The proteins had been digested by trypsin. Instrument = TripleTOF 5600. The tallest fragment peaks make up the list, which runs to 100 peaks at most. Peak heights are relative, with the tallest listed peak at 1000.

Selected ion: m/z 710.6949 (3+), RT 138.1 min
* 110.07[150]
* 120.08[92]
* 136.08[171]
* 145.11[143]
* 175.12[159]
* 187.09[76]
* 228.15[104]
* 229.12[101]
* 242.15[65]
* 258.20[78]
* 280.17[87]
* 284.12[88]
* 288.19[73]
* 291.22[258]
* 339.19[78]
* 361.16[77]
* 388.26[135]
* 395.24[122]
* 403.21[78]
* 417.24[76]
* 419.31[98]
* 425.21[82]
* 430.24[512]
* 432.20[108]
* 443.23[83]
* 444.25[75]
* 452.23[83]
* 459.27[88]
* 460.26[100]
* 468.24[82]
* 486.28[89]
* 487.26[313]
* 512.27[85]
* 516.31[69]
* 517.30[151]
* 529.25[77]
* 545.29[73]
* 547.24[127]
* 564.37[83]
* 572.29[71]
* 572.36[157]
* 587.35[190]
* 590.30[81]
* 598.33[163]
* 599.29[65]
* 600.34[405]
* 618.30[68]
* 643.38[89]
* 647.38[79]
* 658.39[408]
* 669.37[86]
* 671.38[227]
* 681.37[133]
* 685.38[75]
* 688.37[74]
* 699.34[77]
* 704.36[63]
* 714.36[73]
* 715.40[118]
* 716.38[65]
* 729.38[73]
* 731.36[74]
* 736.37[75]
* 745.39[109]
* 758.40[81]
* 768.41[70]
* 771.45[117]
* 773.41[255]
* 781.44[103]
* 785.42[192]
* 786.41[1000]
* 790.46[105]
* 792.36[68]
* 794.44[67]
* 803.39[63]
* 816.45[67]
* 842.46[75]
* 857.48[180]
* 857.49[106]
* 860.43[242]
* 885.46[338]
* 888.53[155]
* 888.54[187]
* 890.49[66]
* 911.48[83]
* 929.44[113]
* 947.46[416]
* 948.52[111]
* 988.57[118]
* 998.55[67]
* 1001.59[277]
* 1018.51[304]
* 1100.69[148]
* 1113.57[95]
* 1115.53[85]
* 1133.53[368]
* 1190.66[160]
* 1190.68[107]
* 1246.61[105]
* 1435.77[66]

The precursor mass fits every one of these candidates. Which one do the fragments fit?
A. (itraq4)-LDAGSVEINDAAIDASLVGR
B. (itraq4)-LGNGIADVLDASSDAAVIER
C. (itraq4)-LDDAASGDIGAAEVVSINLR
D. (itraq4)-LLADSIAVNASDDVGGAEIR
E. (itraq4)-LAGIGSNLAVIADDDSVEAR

Best fit: B
Series b and y, matched ions: 2 for A, 14 for B, 3 for C, 3 for D and 3 for E.

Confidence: high, 99%
Peak annotations:
- y1, 175.12
- internal GIA, 242.15
- b1, 258.20
- y3, 417.24
- b4, 486.28
- y4, 516.31
- y5, 587.35
- y6, 658.39
- b7-NH3, 768.41
- y7, 773.41
- b7, 785.42
- y8, 860.43
- y9-H2O, 929.44
- y9, 947.46
- y10, 1018.51
- y11-H2O, 1115.53
- y11, 1133.53
- y12, 1246.61